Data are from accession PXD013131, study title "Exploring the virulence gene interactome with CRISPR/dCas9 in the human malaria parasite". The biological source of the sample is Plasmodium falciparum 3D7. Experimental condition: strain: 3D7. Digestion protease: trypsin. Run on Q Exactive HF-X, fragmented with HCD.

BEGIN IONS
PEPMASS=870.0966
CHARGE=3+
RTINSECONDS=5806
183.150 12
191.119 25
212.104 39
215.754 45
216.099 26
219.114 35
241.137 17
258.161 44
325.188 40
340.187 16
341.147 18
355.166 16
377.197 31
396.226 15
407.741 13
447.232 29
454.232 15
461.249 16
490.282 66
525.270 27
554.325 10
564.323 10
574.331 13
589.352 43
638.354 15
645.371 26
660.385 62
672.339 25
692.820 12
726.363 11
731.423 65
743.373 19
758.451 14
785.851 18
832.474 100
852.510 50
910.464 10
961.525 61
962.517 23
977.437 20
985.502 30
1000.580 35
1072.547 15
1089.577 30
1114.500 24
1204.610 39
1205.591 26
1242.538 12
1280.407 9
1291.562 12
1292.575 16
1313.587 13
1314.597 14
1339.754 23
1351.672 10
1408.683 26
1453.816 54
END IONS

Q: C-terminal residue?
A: The residue is arginine (R).

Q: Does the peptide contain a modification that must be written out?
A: None.

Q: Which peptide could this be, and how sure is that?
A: FAEPNIAEISQGFDQETAAVIMAR
P(correct): 99%

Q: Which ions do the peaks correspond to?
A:
| m/z | ion |
|---|---|
| 377.197 | y3+ |
| 490.282 | y4+ |
| 589.352 | y5+ |
| 660.385 | y6+ |
| 731.423 | y7+ |
| 832.474 | y8+ |
| 961.525 | y9+ |
| 1089.577 | y10+ |
| 1204.610 | y11+ |
| 1351.672 | y12+ |
| 1408.683 | y13+ |
| 219.114 | b2+ |
| 672.339 | b6+ |
| 743.373 | b7+ |
| 985.502 | b9+ |
| 1072.547 | b10+ |
| 407.741 | y8-H2O++ |
| 191.119 | a2+ |
| 212.104 | internal-PN |
| 216.099 | internal-SQ |
| 325.188 | internal-PNI |
| 341.147 | internal-EPN |
| 396.226 | internal-PNIA |
| 454.232 | internal-EPNI |
| 525.270 | internal-PNIAE |
| 638.354 | internal-PNIAEI |

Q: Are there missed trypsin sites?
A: No missed cleavages.